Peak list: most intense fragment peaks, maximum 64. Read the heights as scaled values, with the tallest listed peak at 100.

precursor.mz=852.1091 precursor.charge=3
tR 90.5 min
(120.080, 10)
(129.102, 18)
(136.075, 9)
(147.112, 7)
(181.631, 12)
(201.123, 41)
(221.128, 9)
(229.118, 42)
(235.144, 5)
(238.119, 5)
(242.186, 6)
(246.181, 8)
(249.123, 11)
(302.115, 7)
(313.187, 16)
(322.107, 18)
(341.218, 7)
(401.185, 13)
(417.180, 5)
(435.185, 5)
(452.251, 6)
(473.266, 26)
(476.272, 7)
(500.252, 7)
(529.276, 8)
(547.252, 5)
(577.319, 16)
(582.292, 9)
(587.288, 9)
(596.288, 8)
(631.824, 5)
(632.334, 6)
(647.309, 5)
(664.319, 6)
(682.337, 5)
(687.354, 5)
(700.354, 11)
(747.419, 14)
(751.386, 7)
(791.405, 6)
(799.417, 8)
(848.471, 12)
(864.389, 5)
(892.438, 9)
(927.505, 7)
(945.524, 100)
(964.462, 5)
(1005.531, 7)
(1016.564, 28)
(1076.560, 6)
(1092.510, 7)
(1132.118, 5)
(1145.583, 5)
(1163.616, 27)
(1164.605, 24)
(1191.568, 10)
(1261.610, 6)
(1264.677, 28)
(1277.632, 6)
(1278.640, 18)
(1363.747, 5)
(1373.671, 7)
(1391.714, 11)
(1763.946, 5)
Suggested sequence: VETGM(+31.99)IKPGM(+15.99)VVTFAPTGLTTEVK
Confidence in the match: 75%
Lower-ranked matches: VETGM(+31.99)IKP(+15.99)GMVVTFAPTGLTTEVK, probability 10%
Marked peaks under the best match: Imm-F at 120.080, y1-H2O+ at 129.102, y1+ at 147.112, a2+ at 201.123, TF-CO internal at 221.128, b2+ at 229.118, IK internal at 242.186, y2+ at 246.181, TF internal at 249.123, PGM(+15.99) internal at 302.115, TGM(+31.99) internal at 322.107, PGM(+15.99)V internal at 401.185, y9++ at 473.266, y4+ at 476.272, PGM(+15.99)VV internal at 500.252, y5+ at 577.319, b11-H2O++ at 587.288, b11++ at 596.288, b13-H2O++ at 687.354, y7+ at 747.419, b7+ at 791.405, y8+ at 848.471, y9-H2O+ at 927.505, y9+ at 945.524, y10+ at 1016.564, b10+ at 1092.510, y11+ at 1163.616, b11+ at 1191.568, y12+ at 1264.677, y13+ at 1363.747, b13-H2O+ at 1373.671, b13+ at 1391.714, y17+ at 1763.946

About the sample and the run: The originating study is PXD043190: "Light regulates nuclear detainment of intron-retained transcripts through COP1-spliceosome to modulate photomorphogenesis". The sample comes from Arabidopsis thaliana. The sample: genotype: DCS3 overexpression (HA tag); treatment: immunoprecipitation bait DCS3 (HA tag). Protein digestion was performed with trypsin. Acquisition details: instrument Orbitrap Fusion, fragmentation HCD.